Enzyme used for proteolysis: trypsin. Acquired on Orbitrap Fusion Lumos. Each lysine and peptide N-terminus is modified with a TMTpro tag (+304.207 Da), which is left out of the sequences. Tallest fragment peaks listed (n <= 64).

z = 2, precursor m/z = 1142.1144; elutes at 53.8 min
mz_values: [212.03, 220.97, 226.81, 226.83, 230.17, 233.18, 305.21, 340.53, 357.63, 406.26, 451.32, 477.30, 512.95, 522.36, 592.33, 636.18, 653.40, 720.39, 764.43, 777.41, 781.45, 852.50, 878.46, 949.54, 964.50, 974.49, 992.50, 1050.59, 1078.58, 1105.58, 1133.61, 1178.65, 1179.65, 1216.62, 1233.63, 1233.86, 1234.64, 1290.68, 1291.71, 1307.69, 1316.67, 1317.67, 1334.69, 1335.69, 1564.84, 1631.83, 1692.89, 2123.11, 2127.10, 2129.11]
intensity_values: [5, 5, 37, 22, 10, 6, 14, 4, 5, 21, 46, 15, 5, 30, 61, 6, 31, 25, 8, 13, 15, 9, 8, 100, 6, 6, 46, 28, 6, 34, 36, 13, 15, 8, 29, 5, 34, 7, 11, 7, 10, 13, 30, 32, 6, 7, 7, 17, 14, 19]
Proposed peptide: TADQGTNIQTPAQMAK 0.99
Modified residues: only the fixed ones
Monoisotopic mass: 2282.2186 Da
Stretches of unproven order: none
Peak annotations: 305.21 = intact tag; 406.26 = b1; 451.32 = y1; 477.30 = b2; 522.36 = y2; 592.33 = b3; 653.40 = y3; 720.39 = b4; 764.43 = y4-NH3; 777.41 = b5; 781.45 = y4; 852.50 = y5; 878.46 = b6; 949.54 = y6; 964.50 = a7; 974.49 = b7-H2O; 992.50 = b7; 1050.59 = y7; 1105.58 = b8; 1133.61 = precursor-NH3^2+; 1178.65 = y8; 1179.65 = y8 iso1; 1216.62 = b9-NH3; 1233.63 = b9; 1234.64 = b9 iso1; 1316.67 = b10-H2O; 1317.67 = b10-NH3; 1334.69 = b10; 1335.69 = b10 iso1